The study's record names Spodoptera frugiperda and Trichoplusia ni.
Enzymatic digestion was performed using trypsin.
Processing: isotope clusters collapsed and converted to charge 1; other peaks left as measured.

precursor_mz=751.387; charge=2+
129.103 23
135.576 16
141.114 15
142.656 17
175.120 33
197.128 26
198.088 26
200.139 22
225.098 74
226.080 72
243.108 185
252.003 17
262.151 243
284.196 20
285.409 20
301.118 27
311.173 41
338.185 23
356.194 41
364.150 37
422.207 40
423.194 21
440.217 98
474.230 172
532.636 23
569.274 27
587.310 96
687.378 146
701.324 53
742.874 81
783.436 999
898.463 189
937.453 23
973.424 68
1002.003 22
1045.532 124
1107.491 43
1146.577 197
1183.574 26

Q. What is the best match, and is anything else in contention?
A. QNITFDPVLPDSR
Confidence in the match: firm
Other contenders: none in contention

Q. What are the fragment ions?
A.
175.120 y1
197.128 internal PV
225.098 b2-18
226.080 b2-17
243.108 b2
262.151 y2
338.185 b3-18
356.194 b3
364.150 internal TFD
440.217 b4-17
474.230 y4
587.310 y5
701.324 b6-18
742.874 prec-17(2+)
783.436 y7
898.463 y8
1045.532 y9
1146.577 y10

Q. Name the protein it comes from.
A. Disks large-associated protein 5 (LOC113498094, A0A7E5VZM5, Trichoplusia ni), residues 188 to 200.

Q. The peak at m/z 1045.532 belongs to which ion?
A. The signal at m/z 1045.532 corresponds to y9, namely the last 9 residues (FDPVLPDSR), charge 1+.